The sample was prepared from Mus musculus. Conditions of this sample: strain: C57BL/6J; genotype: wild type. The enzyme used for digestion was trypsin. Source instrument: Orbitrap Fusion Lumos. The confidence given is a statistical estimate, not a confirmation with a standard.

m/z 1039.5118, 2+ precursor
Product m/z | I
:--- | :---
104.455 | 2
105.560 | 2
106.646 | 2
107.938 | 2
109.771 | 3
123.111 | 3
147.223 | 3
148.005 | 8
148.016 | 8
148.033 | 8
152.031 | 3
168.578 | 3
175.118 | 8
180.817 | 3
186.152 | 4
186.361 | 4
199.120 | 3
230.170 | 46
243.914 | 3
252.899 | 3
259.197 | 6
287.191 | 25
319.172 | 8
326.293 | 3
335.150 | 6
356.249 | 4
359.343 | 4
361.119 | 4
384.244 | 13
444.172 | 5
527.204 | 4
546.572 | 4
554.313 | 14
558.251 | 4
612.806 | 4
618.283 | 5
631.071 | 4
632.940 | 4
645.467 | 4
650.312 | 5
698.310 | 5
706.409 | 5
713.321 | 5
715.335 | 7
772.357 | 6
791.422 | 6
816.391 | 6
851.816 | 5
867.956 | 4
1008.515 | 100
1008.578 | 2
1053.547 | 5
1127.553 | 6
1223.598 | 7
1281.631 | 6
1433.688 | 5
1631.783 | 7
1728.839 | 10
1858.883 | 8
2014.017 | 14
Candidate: (tmt)-GPP(ox)GPM(ox)GPP(ox)GLAGPP(ox)GESGR
Match confidence: very low
Also possible: (tmt)-GPP(ox)GP(ox)MGPP(ox)GLAGPP(ox)GESGR - very low
Matched peaks (first sequence): 175.12 = y1 | 319.17 = y3 | 618.28 = y6 | 715.34 = y7 | 772.36 = y8 | 1223.60 = y13 | 287.19 = b1 | 384.24 = b2 | 554.31 = b4 | 698.31 = y7-NH3 | 791.42 = b7-CH4SO | 259.20 = a1 | 356.25 = a2 | 444.17 = internal-P(ox)GESG | 230.17 = intact tag